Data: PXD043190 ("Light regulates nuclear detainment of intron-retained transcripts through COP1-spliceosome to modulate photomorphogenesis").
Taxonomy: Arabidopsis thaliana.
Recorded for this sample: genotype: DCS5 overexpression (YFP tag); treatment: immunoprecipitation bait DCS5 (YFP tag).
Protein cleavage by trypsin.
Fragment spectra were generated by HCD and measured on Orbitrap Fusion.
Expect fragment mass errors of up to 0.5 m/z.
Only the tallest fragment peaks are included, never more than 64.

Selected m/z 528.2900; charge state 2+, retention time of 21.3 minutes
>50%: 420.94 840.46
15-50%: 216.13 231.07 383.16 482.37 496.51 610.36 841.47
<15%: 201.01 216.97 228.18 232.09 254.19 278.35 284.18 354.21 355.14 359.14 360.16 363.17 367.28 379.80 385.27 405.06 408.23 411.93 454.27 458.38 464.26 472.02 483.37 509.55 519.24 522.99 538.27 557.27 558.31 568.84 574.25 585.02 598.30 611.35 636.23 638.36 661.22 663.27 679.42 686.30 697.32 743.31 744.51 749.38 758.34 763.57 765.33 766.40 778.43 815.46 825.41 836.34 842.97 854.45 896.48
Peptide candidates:
  SKPGEVVKPD (99%)
Mods: none
Chemical formula: C46H78N12O16
Monoisotopic mass: 1054.5659 Da
Bond coverage: 7 of 9
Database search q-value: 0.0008
Protein match: Chaperone protein dnaJ 2 (ATJ2, P42825)
Position in protein: 304-313
Protein's organism: Arabidopsis thaliana
Observed mass: 1054.565 Da
Matched peaks: b2 (216.13), y2 (231.07), y3 (359.14), y8++ (420.94), y4 (458.38), y5 (557.27), b6 (598.30), b7-H2O (679.42), y6 (686.30), b7 (697.32), y7 (743.31), y7 isotope (744.51), b8 (825.41), y8 (840.46), y8 isotope (841.47)